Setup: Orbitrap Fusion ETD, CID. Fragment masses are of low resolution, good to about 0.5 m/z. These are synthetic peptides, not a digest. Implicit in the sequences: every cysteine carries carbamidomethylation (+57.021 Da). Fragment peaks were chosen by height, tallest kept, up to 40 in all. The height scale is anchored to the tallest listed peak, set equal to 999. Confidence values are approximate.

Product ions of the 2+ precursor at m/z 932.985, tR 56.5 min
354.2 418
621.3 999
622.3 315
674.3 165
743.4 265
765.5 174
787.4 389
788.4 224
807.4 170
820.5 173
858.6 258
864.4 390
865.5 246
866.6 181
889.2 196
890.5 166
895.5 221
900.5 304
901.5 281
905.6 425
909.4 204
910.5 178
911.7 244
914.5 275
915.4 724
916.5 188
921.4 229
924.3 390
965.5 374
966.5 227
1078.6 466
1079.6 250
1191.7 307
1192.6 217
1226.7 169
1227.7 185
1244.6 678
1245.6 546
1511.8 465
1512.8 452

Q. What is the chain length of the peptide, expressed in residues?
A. Number of residues: 17.

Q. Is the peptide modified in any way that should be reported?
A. Negative.

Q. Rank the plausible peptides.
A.
1) YGDPIQILTGWPGIPTH, 99%

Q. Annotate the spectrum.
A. 354.2 y3; 621.3 y6; 622.3 y6 M+1; 674.3 b6; 765.5 y14^2; 787.4 b7; 788.4 b7 M+1; 807.4 y7; 864.4 y8; 865.5 y8 M+1; 900.5 b8; 924.3 p-H2O^2; 965.5 y9; 966.5 y9 M+1; 1078.6 y10; 1079.6 y10 M+1; 1191.7 y11; 1192.6 y11 M+1; 1226.7 b11-H2O; 1227.7 b11-NH3; 1244.6 b11; 1245.6 b11 M+1; 1511.8 b14; 1512.8 b14 M+1

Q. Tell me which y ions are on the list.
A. y3, y6, y7, y8, y9, y10, y11 and y14.